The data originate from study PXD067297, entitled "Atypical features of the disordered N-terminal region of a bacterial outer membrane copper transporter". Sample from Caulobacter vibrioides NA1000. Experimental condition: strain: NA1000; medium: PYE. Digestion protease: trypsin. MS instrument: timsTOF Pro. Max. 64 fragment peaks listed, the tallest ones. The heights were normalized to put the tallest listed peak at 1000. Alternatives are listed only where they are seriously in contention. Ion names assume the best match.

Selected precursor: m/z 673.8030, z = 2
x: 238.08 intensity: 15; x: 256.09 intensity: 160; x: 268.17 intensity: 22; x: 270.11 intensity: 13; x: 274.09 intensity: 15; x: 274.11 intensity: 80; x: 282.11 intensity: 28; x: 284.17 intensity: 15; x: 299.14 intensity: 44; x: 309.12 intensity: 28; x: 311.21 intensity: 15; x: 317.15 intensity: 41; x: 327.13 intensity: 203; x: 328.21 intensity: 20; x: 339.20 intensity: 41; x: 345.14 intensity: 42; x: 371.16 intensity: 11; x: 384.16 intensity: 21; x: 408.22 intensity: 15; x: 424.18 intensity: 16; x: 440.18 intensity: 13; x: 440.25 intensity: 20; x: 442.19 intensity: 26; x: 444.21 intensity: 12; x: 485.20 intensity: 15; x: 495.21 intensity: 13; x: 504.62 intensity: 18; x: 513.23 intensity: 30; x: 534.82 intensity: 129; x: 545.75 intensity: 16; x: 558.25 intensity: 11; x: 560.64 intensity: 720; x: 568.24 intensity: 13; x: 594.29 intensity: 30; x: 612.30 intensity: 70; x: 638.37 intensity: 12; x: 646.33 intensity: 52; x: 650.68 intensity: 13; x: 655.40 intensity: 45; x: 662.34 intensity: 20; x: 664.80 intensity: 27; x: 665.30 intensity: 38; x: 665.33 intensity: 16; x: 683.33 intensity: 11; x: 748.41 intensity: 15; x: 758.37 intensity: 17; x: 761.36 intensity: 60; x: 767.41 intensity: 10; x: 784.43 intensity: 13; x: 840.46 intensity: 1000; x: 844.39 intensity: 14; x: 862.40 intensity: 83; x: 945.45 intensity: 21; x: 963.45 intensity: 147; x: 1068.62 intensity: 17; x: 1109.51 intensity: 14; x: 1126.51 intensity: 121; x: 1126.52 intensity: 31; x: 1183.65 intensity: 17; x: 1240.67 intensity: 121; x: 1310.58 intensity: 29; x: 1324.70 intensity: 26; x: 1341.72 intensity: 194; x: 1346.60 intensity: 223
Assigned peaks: y2 +HK at 284.17; y6 at 646.33; y7 +D at 761.36; y8 +T at 862.40; y9 +T at 963.45; y10 +Y at 1126.51; b3 +GYY at 384.16; b4 +T at 485.20; y8-H2O at 844.39; y9-H2O at 945.45; b5-H2O at 568.24; parent-H2O++ at 664.80; parent at 1346.60; parent-H2O++ isotope at 665.30
Candidate peptides:
  GYYTTDGFSAHK 90%
Mods: none | Chemical formula: C61H83N15O20 | Monoisotopic mass: 1345.5939 Da | Explained intensity: 19% | Bonds covered: 6 of 11 | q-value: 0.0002 | Source protein: Vitamin B12 receptor (CCNA_01826, A0A0H3C7I0) | Residues: 209-220 | Protein's organism: Caulobacter vibrioides | Order not fixed by the main ion series: G1-Y2, G7-A10, H11-K12